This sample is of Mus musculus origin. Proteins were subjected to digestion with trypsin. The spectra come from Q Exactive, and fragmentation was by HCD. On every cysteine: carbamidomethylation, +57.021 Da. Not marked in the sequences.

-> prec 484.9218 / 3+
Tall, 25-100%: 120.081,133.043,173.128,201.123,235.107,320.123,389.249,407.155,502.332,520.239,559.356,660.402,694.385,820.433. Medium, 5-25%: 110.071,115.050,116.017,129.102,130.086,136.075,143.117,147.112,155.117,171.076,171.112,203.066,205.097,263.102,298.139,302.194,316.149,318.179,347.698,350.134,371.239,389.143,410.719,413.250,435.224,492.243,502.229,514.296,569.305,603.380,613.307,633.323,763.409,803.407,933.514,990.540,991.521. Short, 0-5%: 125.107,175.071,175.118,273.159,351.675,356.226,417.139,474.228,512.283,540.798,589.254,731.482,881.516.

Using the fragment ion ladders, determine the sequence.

Precursor m/z = 484.9218, charge = 3+, neutral mass = 1451.744 Da.

y ions: C-terminus first, starting mass water plus a proton (19.018):
y1 147.112: +128.094 = K
y? 389.249: +242.137 = a gap consistent with E + L/I, or K + N
y? 502.332: +113.083 = L/I
y? 559.356: +57.024 = G
y? 660.402: +101.046 = T
y? 820.433: +160.031 = C(+57.02)
y? 933.514: +113.081 = L/I
y? 990.540: +57.026 = G
From the last y ion up to MH+: 462.21 = a gap of unknown composition

Series: b; read from: N-terminus; start: a proton (1.007):
b2 201.123: +200.116 = a gap consistent with L/I + S, or T + V
b3 316.149: +115.026 = D
b5 520.239: +204.090 = a gap consistent with F + G
b6 633.323: +113.084 = L/I

Joining the ladders at b 316.149 and y 990.540: 147.07 = F

Sequence with mass gaps: (200.116 Da)DFGLCTGL(242.137 Da)K. Any L could be I.

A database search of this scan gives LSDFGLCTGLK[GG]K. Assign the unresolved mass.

- LS: calculated 200.116, observed 200.116
- K[GG]: calculated 242.138, observed 242.137
Its calculated mass is 1451.744 Da, and the precursor gives 1451.744.

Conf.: confident, 99%
Fragment assignments:
120.081 → Imm-F
129.102 → y1-H2O+
130.086 → y1-NH3+
133.043 → Imm-C(cam)
143.117 → int GL-CO
147.112 → y1+
171.112 → int GL
173.128 → a2+
175.071 → int SD-CO
201.123 → b2+
203.066 → int SD
205.097 → int FG
235.107 → int DF-CO
263.102 → int DF
298.139 → b3-H2O+
316.149 → b3+
318.179 → int FGL
320.123 → int DFG
350.134 → int SDF
356.226 → int LK[GG]
371.239 → y2-H2O+
389.249 → y2+
407.155 → int SDFG
410.719 → y6++
413.250 → int GLK[GG]
492.243 → a5+
502.229 → b5-H2O+
502.332 → y3+
514.296 → int TGLK[GG]
520.239 → b5+
559.356 → y4+
569.305 → y9++
633.323 → b6+
660.402 → y5+
803.407 → y6-NH3+
820.433 → y6+
933.514 → y7+
990.540 → y8+